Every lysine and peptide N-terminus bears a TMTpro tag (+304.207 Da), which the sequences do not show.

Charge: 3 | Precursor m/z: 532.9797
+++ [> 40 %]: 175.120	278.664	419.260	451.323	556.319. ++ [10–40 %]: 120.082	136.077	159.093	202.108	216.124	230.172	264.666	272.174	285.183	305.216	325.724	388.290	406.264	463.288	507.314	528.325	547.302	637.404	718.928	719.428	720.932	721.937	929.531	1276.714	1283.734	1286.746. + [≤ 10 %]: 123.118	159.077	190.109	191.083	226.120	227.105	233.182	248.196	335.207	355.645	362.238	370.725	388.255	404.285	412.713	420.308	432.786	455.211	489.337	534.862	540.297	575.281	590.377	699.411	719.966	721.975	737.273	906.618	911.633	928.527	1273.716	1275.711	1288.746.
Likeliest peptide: NHIAGYWK
Estimated confidence: almost certain
Formula: C63[13C]14H115N15[15N]4O17
Precursor mass error: +6.5 ppm
Intensity explained: 42%
Bonds covered: 6 of 7
From protein: Protein wntless homolog (Wls, Q6DID7)
Order not fixed by the main ion series: G5-Y6
What each peak is: 136.077: imm Y; 159.093: imm W; 278.664: b2 2+; 305.216: cleaved tag; 335.207: b3 2+; 370.725: b4 2+; 419.260: b1; 451.323: y1; 528.325: a2; 556.319: b2; 637.404: y2; 928.527: y5

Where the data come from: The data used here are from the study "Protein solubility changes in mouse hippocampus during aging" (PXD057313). The origin of the sample is Mus musculus. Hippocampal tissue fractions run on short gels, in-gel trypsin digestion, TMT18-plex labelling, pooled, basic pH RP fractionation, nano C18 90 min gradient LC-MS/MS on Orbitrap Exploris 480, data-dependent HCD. Recorded for this sample: run type: fraction series; material: hippocampus; fraction: 14. Proteins were cut into peptides with trypsin. Spectra were acquired by HCD fragmentation; the instrument was Orbitrap Exploris 480.